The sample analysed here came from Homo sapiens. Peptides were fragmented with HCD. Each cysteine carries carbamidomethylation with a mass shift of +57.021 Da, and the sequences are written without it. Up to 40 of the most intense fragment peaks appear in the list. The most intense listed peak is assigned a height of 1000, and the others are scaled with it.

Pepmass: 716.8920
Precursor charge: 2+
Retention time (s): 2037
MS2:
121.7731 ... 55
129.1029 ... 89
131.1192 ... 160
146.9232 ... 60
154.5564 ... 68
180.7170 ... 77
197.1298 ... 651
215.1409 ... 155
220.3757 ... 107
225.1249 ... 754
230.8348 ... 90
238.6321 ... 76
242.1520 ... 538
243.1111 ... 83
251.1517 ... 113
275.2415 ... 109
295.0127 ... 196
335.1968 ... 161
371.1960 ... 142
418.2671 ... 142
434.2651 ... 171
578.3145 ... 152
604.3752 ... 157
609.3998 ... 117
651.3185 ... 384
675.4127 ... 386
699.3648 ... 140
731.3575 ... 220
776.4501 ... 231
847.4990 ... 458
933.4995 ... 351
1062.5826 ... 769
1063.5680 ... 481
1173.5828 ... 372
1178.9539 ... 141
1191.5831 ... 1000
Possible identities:
- [Acetyl]-SLQNTATAGIVSTK (99%)
Protein's organism: Homo sapiens | Observed mass: 1431.769 Da
Fragment annotation:
129.1029	y1-H2O
215.1409	a2
225.1249	b2-H2O
242.1520	AGI internal
335.1968	y3
371.1960	b3
434.2651	y4
604.3752	y6
675.4127	y7
776.4501	y8
847.4990	y9
1062.5826	y11